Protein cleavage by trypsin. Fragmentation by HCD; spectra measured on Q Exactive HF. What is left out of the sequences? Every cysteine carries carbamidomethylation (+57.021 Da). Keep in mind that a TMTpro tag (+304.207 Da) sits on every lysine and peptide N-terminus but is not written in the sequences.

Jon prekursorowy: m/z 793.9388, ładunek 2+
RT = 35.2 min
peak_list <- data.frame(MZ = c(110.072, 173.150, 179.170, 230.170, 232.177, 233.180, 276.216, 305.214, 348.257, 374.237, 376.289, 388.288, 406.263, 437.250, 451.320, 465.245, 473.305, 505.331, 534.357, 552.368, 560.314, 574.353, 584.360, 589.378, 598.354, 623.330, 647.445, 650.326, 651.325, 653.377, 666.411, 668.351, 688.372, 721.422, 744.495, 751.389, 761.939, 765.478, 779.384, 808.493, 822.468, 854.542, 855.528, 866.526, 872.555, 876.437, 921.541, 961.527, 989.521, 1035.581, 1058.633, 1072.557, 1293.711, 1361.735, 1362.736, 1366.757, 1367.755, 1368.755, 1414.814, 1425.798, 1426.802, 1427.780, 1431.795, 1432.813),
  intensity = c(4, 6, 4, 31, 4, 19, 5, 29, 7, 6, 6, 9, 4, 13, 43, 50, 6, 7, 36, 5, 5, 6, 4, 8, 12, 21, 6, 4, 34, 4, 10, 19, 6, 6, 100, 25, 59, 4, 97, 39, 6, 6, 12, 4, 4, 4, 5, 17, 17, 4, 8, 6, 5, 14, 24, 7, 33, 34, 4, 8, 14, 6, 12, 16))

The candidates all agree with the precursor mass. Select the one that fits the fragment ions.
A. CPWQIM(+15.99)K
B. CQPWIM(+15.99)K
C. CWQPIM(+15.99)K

CWQPIM(+15.99)K, listed as C. Totals of matched b and y ions: 5 for A, 5 for B and 8 for C.

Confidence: almost certain, 99%
What each peak is: 305.214 = intact tag | 437.250 = a1 | 451.320 = y1 | 465.245 = b1 | 534.357 = y2-CH4SO | 598.354 = y2 | 623.330 = a2 | 647.445 = y3-CH4SO | 651.325 = b2 | 744.495 = y4-CH4SO | 751.389 = a3 | 761.939 = prec-CH4SO 2+ | 779.384 = b3 | 808.493 = y4 | 872.555 = y5-CH4SO | 876.437 = b4 | 961.527 = a5 | 989.521 = b5 | 1058.633 = y6-CH4SO | 1072.557 = b6-CH4SO